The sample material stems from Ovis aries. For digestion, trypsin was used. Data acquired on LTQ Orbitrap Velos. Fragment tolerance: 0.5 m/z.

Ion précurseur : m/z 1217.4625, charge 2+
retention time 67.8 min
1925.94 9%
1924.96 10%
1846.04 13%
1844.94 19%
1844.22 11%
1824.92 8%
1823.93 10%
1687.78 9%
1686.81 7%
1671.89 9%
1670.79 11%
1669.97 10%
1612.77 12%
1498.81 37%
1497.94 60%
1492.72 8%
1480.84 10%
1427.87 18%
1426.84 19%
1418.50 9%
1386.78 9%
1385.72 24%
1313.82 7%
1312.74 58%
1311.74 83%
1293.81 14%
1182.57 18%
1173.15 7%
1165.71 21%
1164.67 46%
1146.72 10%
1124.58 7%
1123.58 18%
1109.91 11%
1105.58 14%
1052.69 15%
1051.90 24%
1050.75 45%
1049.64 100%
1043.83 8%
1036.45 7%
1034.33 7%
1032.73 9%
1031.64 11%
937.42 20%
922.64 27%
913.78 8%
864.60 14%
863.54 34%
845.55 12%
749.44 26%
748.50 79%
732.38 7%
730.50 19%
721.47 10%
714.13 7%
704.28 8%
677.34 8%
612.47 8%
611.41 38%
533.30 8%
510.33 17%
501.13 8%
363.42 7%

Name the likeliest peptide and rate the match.
SEDGSDC(+71.04)GDADFDWDHTFSTR, fairly confident, 85%

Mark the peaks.
y_3 at 363.42, y_4 at 510.33, y_5 at 611.41, y_6 at 748.50, y_7 at 863.54, y_8 at 1049.64, y_9 at 1164.67, y_10 at 1311.74, y_11 at 1426.84, y_11²⁺ at 714.13, y_12 at 1497.94, y_13 at 1612.77, y_14 at 1669.97, y_15²⁺ at 922.64, y_19²⁺ at 1109.91, b_9 at 937.42, b_11 at 1123.58, b_13 at 1385.72, b_15 at 1686.81, b_18²⁺ at 1036.45, y_6-H2O at 730.50, y_7-H2O at 845.55, y_8-H2O at 1031.64, y_9-H2O at 1146.72, y_10-H2O at 1293.81, y_12-NH3 at 1480.84, b_11-H2O at 1105.58, y_5+i at 612.47, y_6+i at 749.44, y_7+i at 864.60, y_8-H2O+i at 1032.73, y_8+i at 1050.75, b_11+i at 1124.58, y_9+i at 1165.71, y_10+i at 1312.74, b_13+i at 1386.78, y_11+i at 1427.87, y_12+i at 1498.81, y_14+i at 1670.79, b_15+i at 1687.78

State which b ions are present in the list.
b9, b11, b13, b15 and b18.

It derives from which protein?
Fibrinogen alpha chain (JEQ12_007053, A0A835ZZ97), residues 519 to 539 (shared; other genes: 1).